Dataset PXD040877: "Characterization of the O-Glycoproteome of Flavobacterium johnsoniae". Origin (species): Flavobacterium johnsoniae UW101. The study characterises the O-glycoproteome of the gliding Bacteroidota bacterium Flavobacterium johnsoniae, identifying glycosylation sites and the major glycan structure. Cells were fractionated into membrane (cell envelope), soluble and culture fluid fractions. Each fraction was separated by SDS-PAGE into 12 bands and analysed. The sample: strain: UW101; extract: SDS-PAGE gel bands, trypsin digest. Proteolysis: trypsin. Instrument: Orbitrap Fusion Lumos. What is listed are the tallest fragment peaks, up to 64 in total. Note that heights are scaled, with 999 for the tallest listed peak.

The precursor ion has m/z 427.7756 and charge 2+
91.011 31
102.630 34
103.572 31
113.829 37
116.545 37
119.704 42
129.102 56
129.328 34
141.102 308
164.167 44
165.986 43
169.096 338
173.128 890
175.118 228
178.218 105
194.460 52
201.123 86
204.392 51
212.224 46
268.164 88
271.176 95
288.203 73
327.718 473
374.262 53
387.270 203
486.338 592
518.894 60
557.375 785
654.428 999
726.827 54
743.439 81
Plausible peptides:
1) SIPAVVLR (99%)
Mods: none
Molecular formula: C39H71N11O10
Mass error: -2.2 ppm
Matched intensity: 85%
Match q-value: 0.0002
Protein match: Zinc metalloprotease (Fjoh_1159, A5FKS9)
Protein positions: 266-273
Species: Flavobacterium johnsoniae
Fragment annotation:
- 654.428: y(6)+
- 173.128: a(2)+
- 557.375: y(5)+
- 486.338: y(4)+
- 327.718: y(6)++
- 169.096: int(PA)
- 141.102: int(PA-CO)
- 175.118: y(1)+
- 387.270: y(3)+
- 271.176: y(2)-NH3+
- 268.164: int(PAV)
- 201.123: b(2)+
- 288.203: y(2)+